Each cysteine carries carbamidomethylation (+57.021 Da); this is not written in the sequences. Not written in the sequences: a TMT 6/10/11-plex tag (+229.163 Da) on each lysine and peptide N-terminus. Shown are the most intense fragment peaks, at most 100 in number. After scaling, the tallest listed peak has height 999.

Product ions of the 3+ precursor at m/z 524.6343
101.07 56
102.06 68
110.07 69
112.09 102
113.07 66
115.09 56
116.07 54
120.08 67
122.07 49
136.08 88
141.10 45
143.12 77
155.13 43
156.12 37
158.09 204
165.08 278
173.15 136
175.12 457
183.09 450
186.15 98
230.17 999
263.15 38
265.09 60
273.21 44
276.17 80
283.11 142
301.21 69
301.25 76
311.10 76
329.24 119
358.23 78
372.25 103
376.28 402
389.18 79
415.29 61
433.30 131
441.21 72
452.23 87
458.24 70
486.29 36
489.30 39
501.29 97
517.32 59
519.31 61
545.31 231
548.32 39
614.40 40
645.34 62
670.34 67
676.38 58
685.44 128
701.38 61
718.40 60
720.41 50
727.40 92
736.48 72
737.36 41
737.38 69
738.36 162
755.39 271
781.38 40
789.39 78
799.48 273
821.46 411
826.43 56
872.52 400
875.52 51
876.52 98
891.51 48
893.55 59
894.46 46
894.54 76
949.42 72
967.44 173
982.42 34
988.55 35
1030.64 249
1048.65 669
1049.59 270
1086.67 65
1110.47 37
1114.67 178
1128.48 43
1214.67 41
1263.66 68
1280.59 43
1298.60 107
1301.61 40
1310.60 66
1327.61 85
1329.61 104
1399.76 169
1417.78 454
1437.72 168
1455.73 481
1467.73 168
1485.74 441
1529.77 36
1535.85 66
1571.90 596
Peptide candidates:
1. QQVDGKPGER: 0.55
Precursor neutral mass: 1570.881 Da
Labelled peaks: imm Q = 101.07 | imm E = 102.06 | imm R-NH3 = 112.09 | y1-NH3 = 158.09 | y1 = 175.12 | cleaved tag = 230.17 | b1 = 358.23 | y4-NH3 = 441.21 | y4 = 458.24 | b2 = 486.29 | y6 = 872.52 | a6 = 1086.67 | b6 = 1114.67 | y9 = 1214.67 | precursor = 1571.90

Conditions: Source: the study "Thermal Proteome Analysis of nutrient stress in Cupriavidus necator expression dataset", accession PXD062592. The sample comes from Cupriavidus necator H16. Recorded for this sample: strain: H16; material: cells. Digestion of the proteins employed trypsin. These spectra were measured on Q Exactive. The software merged each recognised isotope cluster into one peak at charge 1.